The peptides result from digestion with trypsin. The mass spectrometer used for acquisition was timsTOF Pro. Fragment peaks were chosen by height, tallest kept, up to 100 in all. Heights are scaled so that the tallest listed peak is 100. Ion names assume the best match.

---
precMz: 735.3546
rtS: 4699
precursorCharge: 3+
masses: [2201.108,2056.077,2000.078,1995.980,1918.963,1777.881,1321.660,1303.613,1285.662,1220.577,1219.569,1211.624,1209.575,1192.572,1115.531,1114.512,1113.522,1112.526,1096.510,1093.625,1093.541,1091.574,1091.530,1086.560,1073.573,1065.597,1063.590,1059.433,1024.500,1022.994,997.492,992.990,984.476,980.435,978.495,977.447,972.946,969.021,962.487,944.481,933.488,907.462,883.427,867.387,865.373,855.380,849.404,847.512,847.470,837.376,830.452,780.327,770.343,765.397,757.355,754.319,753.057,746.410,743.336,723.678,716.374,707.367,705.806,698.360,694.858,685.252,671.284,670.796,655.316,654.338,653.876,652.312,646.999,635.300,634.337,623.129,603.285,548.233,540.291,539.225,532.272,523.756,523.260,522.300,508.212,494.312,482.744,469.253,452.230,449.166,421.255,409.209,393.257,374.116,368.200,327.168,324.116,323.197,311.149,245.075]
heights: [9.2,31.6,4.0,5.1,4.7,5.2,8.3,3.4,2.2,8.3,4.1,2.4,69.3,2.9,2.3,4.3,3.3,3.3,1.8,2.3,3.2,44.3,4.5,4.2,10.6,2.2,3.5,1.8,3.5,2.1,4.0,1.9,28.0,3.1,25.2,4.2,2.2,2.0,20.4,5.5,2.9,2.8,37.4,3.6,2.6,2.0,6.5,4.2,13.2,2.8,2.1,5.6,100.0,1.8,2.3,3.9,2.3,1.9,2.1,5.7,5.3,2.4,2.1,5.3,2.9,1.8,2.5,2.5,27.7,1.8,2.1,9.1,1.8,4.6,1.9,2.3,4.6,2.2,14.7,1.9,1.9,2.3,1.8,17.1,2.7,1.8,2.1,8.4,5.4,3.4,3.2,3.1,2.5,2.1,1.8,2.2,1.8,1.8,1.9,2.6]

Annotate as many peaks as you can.
y3 +FFR (469.253); y4 +A (540.291); y5 +D (655.316); y6 +D (770.343); y7 +I (883.427); y8 +T (984.476); y9 +E (1113.522); b4 (421.255); b5 +T (522.300); b8 +PDL (847.470); b9 +D (962.487); b10 +E (1091.530); b11 +E (1220.577); y3-NH3 (452.230); y4-NH3 (523.260); y17-H2O++ (980.435); b7-H2O (716.374); b9-H2O (944.481); b12-H2O (1303.613); b12-H2O++ (652.312); a4 (393.257); a11 (1192.572); int(DE) (245.075); int(DEE) (374.116); int(DDAF) (449.166)

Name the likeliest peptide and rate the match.
1) ILGHTPDLDEETIDDAFFR: 0.99

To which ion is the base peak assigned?
m/z 770.343 is due to y6, that is, the last 6 residues (DDAFFR), charge 1+.

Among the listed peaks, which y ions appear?
y3, y4, y5, y6, y7, y8 and y9.

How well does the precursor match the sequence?
Referenced to the computed m/z of 735.3551, the error is -0.6 ppm.

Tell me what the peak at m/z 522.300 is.
mz=522.300; ion=b5; description=the first 5 residues (ILGHT), charge 1+